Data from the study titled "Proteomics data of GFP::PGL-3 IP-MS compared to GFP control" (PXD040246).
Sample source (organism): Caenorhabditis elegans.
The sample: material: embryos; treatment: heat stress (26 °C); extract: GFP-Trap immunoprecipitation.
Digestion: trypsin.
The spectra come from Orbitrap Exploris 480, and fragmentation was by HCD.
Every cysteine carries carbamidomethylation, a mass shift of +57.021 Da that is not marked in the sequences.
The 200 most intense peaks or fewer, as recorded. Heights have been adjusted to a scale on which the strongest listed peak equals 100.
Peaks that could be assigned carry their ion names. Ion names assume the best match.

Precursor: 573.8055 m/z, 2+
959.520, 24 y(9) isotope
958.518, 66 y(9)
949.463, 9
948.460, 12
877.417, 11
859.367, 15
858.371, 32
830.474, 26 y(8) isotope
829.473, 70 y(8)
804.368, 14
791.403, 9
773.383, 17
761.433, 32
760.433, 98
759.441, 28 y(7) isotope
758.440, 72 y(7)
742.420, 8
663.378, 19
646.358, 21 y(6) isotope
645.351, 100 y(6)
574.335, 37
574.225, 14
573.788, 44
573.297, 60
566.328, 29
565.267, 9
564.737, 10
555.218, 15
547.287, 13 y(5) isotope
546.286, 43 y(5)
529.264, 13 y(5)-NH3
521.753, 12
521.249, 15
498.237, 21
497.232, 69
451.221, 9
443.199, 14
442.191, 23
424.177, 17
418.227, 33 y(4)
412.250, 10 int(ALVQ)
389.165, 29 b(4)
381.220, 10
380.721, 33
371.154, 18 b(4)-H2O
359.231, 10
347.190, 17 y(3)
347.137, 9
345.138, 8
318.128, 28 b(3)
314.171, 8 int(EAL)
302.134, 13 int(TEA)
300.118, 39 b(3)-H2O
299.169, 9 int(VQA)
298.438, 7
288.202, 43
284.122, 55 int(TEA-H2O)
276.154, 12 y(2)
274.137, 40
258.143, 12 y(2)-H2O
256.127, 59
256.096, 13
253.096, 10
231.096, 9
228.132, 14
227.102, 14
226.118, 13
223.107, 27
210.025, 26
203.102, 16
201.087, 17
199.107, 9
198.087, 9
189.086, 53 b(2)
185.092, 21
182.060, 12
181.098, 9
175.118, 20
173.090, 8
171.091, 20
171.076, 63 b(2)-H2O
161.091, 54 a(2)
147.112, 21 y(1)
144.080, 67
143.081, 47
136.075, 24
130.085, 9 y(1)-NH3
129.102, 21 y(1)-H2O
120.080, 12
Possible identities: {"STEALVQAAEK": 0.99}
Modified residues: none; Calculated mass: 1145.5928 Da; Precursor error: +3.2 ppm; Share of listed intensity explained: 43%; Bond coverage: 9 of 10; Measured neutral mass: 1145.596 Da; Residues the ladder does not order: S1-T2